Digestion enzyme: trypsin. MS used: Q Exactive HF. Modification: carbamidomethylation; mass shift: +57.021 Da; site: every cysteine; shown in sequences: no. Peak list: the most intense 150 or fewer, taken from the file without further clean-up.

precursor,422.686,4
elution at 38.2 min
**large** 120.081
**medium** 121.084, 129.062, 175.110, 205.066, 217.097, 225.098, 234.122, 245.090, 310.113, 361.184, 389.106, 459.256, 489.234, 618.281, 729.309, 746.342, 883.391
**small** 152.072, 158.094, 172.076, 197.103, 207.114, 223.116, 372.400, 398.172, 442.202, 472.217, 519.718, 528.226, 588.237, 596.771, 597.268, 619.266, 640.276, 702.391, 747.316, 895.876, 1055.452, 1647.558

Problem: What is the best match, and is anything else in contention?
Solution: FNFSHGDHQEQGER
Estimated confidence: 0.99

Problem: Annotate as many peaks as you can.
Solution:
  361.18 y(3)+
  489.23 y(4)+
  618.28 y(5)+
  746.34 y(6)+
  883.39 y(7)+
  442.20 y(7)++
  1055.45 y(9)+
  528.23 y(9)++
  398.17 y(10)+++
  640.28 y(11)++
  158.09 y(1)-NH3+
  472.22 y(4)-NH3+
  729.31 y(6)-NH3+
  519.72 y(9)-NH3++
  588.24 y(10)-NH3++
  245.09 b(2)-NH3+
  234.12 a(2)+
  197.10 int(SH-CO)
  225.10 int(SH)
  310.11 int(HGD)
  120.08 imm F
  121.08 imm F 13C